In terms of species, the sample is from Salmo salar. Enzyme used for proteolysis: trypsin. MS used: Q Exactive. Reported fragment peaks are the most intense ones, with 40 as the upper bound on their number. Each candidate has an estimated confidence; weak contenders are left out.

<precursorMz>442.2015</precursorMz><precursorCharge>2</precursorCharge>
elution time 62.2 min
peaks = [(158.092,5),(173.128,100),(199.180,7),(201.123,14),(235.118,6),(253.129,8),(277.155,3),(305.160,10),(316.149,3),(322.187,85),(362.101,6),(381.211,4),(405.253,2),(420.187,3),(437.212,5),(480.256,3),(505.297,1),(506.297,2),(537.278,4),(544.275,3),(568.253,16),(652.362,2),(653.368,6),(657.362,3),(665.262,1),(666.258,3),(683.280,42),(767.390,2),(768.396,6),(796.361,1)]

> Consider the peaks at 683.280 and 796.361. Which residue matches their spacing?
The residue matching the gap of 113.081 is leucine or isoleucine (L/I), residue mass 113.084.

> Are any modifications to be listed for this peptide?
Nope.

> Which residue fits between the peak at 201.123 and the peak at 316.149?
A gap of 115.026 fits aspartate (D), residue mass 115.027.

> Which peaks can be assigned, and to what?
322.187 → y2
437.212 → y3
568.253 → y4
683.280 → y5
796.361 → y6
201.123 → b2
316.149 → b3
158.092 → y1-NH3
305.160 → y2-NH3
420.187 → y3-NH3
666.258 → y5-NH3
173.128 → a2
362.101 → int. DMD

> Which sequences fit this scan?
SLDMDFR
Chance of being right: 98%